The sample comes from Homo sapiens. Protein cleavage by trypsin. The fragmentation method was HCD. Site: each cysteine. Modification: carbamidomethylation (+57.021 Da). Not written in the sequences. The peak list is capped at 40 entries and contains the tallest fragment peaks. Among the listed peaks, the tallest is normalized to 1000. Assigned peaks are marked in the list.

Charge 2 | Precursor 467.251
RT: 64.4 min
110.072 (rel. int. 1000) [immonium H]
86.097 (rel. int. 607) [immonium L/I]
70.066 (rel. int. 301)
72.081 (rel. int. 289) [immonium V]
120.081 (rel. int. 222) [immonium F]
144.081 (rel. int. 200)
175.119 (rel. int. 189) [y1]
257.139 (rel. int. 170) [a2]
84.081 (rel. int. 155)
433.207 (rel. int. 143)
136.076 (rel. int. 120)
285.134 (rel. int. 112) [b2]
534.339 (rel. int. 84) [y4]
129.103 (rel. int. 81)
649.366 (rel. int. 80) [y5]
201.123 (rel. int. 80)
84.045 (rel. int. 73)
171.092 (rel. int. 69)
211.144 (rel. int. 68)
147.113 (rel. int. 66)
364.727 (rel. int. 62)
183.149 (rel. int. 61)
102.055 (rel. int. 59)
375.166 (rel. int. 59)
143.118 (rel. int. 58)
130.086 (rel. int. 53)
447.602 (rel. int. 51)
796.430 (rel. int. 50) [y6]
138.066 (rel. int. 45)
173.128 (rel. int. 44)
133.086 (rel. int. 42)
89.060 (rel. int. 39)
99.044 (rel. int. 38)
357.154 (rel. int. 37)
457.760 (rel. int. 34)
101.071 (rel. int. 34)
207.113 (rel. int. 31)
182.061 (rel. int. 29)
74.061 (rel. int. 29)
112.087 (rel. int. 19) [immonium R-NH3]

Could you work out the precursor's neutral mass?
932.487 Da, i.e. (m/z − 1.00728) × 2.

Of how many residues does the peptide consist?
7 residues in total.

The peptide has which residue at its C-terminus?
Arginine (R).

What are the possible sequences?
HFDLFVR
Confidence: very likely, 95%

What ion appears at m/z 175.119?
m/z 175.119 represents y1, namely the last residue (R), charge 1+.